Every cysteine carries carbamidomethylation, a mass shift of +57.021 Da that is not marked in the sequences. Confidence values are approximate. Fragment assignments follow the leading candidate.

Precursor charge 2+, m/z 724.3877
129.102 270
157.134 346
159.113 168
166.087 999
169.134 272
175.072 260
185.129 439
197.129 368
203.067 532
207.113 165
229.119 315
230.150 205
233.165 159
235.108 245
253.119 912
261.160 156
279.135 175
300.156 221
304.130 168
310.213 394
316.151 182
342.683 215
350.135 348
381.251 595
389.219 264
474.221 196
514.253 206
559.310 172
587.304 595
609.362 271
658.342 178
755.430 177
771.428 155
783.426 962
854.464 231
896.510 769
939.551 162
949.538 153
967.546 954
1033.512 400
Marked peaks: 157.134 (int. LA-CO); 166.087 (y1); 169.134 (int. PV-CO); 175.072 (int. DS-CO); 185.129 (int. LA); 197.129 (int. PV); 203.067 (int. DS); 229.119 (int. DL); 230.150 (b2); 235.108 (y2-H2O); 253.119 (y2); 300.156 (int. AID); 310.213 (int. LPV); 316.151 (int. IDS); 342.683 (b6 2+); 350.135 (y3-H2O); 381.251 (int. PVLA); 474.221 (b4); 559.310 (a5); 587.304 (b5); 609.362 (int. PVLAID); 755.430 (a7); 783.426 (b7); 896.510 (b8); 939.551 (a9); 949.538 (b9-H2O); 967.546 (b9)
Candidate: TKEDLPVLAIDSF
Assignment confidence: 0.99
Close rivals: none in contention
Monoisotopic mass: 1446.7606 Da
Mass error: +0.2 ppm
Backbone bonds with an ion: 9 of 12
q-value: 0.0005
Protein match: Endoplasmic reticulum resident protein 44.2 (erp-44.2, Q17688)
Position in protein: 306-318
Residues whose order the peaks leave open: T1-K2, E3-D4, I10-D11

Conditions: Biological source: Caenorhabditis elegans. Digested with chymotrypsin.